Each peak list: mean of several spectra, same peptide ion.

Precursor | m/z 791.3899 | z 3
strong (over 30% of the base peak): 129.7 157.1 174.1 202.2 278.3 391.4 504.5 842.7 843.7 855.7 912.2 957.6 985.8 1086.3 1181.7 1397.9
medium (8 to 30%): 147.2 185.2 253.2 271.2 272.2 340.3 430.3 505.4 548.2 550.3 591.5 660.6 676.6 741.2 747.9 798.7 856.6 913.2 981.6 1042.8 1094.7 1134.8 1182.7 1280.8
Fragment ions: y1 = 147.2, a2 = 174.1, b2-NH3 = 185.2, b2 = 202.2, b3-H2O = 271.2, b3-NH3 = 272.2, y2 = 278.3, y3 = 391.4, y4 = 504.5, y9++ = 548.2, b5 = 550.3, y10++ = 591.5, y12++ = 676.6, y13++ = 741.2, y14++ = 798.7, y7 = 842.7, y7 13C = 843.7, y15++ = 855.7, y16++ = 912.2, y8 = 957.6, y17++ = 985.8, y18++ = 1042.8, y19++ = 1086.3, y9 = 1094.7, y10 = 1181.7, y10 13C = 1182.7, y11 = 1280.8
Putative IDs:
1. NSSNFLNDEAVSHDPQILLMK (high)
Modified residues: none
Molecular formula: C102H162N28O35S
Matched intensity: 78%
Cleavages seen: 17 of 20

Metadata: Source species: Zea mays. Precursors were fragmented using HCD. The fragment scans are low resolution (about ±0.5 m/z).